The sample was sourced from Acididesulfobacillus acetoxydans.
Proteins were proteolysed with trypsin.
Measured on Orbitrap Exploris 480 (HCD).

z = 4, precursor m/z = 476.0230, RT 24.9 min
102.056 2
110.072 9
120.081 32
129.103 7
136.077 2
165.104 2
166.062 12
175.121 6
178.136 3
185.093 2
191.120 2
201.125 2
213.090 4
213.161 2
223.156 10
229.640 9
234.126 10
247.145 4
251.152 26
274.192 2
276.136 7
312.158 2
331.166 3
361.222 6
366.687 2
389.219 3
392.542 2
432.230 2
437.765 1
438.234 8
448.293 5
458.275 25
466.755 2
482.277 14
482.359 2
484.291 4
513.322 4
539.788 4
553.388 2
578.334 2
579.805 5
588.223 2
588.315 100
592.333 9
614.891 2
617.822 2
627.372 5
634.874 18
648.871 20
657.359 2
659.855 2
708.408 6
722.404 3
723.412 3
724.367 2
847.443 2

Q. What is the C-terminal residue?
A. Arginine (R)

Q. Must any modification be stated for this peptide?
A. Nope.

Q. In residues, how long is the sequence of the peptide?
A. 16 residues in total.

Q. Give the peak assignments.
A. y1 (175.121), y2 (274.192), y3 (361.222), y4 (458.275), y4 2+ (229.640), y11 2+ (659.855), b4 (484.291), b10 2+ (592.333), b11 2+ (648.871), b12 2+ (722.404), y5-NH3 (588.315), int PS (185.093), int SL (201.125), int IV (213.161), imm(E) (102.056), imm(F) (120.081)

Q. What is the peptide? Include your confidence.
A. VRDIVVERESLFPSVR
Assignment confidence: 0.99

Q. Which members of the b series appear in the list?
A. b4, b10, b11 and b12.